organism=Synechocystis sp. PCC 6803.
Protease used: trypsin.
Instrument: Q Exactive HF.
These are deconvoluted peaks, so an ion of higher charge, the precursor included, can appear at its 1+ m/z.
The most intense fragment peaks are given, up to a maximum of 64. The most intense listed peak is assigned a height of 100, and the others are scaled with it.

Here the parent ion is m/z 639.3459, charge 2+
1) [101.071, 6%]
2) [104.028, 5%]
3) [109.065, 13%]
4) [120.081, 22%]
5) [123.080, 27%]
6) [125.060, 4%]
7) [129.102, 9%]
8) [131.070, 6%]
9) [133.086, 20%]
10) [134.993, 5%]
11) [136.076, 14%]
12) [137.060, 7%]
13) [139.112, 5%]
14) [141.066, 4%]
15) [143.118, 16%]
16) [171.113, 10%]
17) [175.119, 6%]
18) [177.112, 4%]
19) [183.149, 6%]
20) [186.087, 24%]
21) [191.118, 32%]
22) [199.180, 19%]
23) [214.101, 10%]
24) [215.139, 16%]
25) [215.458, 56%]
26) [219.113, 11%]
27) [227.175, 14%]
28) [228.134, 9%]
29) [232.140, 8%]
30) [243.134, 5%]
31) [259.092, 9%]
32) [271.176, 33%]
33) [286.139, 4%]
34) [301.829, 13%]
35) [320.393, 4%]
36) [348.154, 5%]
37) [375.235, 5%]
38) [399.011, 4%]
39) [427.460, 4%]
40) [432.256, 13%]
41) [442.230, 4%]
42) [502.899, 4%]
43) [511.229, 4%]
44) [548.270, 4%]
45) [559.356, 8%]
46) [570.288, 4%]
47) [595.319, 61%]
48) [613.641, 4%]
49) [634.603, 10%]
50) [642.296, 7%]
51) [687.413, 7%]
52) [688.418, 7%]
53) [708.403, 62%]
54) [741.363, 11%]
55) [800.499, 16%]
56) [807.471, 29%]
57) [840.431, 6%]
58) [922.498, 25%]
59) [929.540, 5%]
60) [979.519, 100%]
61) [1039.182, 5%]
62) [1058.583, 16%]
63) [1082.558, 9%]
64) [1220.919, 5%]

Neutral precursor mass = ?
Applying (m/z − 1.00728) × 2 yields 1276.677 Da.

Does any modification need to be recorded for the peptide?
No, none to report.

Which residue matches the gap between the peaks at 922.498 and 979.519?
The gap equals 57.021 and corresponds to glycine (G), which has a residue mass of 57.021.

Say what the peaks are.
175.12: y1, 375.24: y3, 432.26: y4, 595.32: y5, 708.40: y6, 807.47: y7, 922.50: y8, 979.52: y9, 186.09: b3, 570.29: b7, 101.07: a2, 228.13: internal GGL, 286.14: internal LGD, 136.08: imm. Y

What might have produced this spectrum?
AGGLGDVIYGLSR (99%)